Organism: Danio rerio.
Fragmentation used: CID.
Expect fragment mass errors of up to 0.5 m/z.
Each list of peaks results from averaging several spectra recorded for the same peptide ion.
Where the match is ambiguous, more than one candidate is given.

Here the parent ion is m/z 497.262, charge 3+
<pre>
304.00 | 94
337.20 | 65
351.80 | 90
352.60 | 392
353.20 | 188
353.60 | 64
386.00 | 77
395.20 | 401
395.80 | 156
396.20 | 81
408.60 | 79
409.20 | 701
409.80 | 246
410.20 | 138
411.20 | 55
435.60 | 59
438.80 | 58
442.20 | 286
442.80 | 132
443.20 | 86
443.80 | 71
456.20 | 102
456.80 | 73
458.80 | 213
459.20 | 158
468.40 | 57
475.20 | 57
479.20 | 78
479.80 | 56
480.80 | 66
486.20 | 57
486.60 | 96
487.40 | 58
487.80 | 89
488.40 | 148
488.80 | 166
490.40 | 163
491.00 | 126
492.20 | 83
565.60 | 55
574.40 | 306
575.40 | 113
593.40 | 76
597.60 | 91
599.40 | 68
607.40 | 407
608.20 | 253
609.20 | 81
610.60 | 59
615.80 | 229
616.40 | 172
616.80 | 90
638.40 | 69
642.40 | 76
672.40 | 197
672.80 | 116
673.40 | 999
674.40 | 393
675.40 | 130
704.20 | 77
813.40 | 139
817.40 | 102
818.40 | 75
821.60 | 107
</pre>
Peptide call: M[Oxidation]PAYQPLVDQAIK [99%]
Molecular formula: C67H108N16O20S
Calculated mass: 1488.7647 Da
Bonds covered: 6 of 12
Order not shown by the fragments: M1-Y4, D9-A11, I12-K13
Assignments:
<pre>
304.00 | 94 = unknown
337.20 | 65 = y6++
351.80 | 90 = unknown
352.60 | 392 = b6++
353.20 | 188 = unknown
353.60 | 64 = unknown
386.00 | 77 = unknown
395.20 | 401 = unknown
395.80 | 156 = unknown
396.20 | 81 = unknown
408.60 | 79 = unknown
409.20 | 701 = b7++
409.80 | 246 = unknown
410.20 | 138 = unknown
411.20 | 55 = unknown
435.60 | 59 = unknown
438.80 | 58 = unknown
442.20 | 286 = y8++ or y4-NH3
442.80 | 132 = unknown
443.20 | 86 = unknown
443.80 | 71 = unknown
456.20 | 102 = unknown
456.80 | 73 = unknown
458.80 | 213 = b8++
459.20 | 158 = unknown
468.40 | 57 = unknown
475.20 | 57 = unknown
479.20 | 78 = b4
479.80 | 56 = unknown
480.80 | 66 = unknown
486.20 | 57 = unknown
486.60 | 96 = unknown
487.40 | 58 = unknown
487.80 | 89 = unknown
488.40 | 148 = unknown
488.80 | 166 = unknown
490.40 | 163 = unknown
491.00 | 126 = unknown
492.20 | 83 = unknown
565.60 | 55 = unknown
574.40 | 306 = y5
575.40 | 113 = y5 isotope
593.40 | 76 = unknown
597.60 | 91 = unknown
599.40 | 68 = unknown
607.40 | 407 = b5
608.20 | 253 = unknown
609.20 | 81 = unknown
610.60 | 59 = unknown
615.80 | 229 = b11++
616.40 | 172 = unknown
616.80 | 90 = unknown
638.40 | 69 = unknown
642.40 | 76 = unknown
672.40 | 197 = unknown
672.80 | 116 = unknown
673.40 | 999 = y6
674.40 | 393 = y6 isotope
675.40 | 130 = unknown
704.20 | 77 = b6
813.40 | 139 = unknown
817.40 | 102 = b7
818.40 | 75 = unknown
821.60 | 107 = unknown
</pre>